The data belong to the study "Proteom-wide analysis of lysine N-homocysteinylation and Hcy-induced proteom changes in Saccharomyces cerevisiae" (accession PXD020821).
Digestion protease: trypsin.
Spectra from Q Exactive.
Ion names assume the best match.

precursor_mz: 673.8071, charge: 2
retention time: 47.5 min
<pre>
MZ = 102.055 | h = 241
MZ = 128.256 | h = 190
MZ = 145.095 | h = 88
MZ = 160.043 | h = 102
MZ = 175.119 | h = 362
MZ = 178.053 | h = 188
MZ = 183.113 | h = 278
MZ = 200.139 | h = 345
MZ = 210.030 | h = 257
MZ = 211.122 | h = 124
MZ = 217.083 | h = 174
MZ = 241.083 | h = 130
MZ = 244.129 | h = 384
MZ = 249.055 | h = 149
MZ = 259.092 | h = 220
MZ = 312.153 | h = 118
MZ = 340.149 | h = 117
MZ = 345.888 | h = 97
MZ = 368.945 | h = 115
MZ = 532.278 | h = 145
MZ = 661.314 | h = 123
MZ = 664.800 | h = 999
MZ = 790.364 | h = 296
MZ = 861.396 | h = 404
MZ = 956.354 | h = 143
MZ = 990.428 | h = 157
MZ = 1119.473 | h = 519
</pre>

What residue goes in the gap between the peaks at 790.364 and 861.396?
Here the gap is 71.032, a match for alanine (A) with its residue mass of 71.037.

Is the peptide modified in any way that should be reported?
No, none to report.

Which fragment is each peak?
  102.055 immonium E
  175.119 y1
  200.139 a2
  241.083 internal EE-18
  259.092 internal EE
  340.149 b3-17
  532.278 y4
  661.314 y5
  664.800 prec-18(2+)
  790.364 y6
  861.396 y7
  990.428 y8
  1119.473 y9

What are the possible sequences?
QVEEAEEEIDR
Assignment confidence: 99%

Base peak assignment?
At m/z 664.800 the ion is prec-18(2+), which denotes the whole peptide after loss of water.

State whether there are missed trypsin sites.
None.